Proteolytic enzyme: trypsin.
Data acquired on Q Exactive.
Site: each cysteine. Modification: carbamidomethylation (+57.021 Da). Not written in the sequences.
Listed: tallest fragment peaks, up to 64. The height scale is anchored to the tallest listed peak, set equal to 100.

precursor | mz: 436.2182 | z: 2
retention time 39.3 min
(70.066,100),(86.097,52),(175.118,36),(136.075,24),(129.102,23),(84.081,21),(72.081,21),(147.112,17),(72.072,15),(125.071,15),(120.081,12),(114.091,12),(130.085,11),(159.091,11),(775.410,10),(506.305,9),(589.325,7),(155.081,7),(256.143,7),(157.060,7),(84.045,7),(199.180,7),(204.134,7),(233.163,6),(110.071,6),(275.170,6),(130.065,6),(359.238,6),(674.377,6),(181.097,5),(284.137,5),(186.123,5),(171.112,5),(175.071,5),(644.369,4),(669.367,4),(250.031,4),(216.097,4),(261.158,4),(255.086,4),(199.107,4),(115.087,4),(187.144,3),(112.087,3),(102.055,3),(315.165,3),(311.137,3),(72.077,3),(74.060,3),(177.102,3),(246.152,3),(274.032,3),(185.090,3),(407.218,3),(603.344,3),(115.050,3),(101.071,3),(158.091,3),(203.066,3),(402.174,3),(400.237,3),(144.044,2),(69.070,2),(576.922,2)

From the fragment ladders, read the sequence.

For the precursor at m/z 436.2182 in charge state 2+, the neutral mass is 870.422 Da.

y ions in order from the C-terminus, measured from water plus a proton (19.018):
y1 175.118: +156.100 = R
y2 246.152: +71.034 = A
y3 359.238: +113.086 = L/I
y4 506.305: +147.067 = F
y5 669.367: +163.062 = Y
Delta mass, final y ion to intact peptide (MH+): 202.06 = maybe A + M, or D + S; order not shown

Partial sequence: {202.06}YFLAR. Any L could be I.

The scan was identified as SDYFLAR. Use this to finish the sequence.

- SD: calculated 202.059, observed 202.06
The peptide's calculated mass is 870.424 Da.

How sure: secure
Peak annotations: imm. L/I (86.097), imm. R-NH3 (112.087), imm. F (120.081), imm. Y (136.075), y1-NH3 (158.091), a2 (175.071), y1 (175.118), b2 (203.066), y2 (246.152), y3 (359.238), y4 (506.305), y5 (669.367)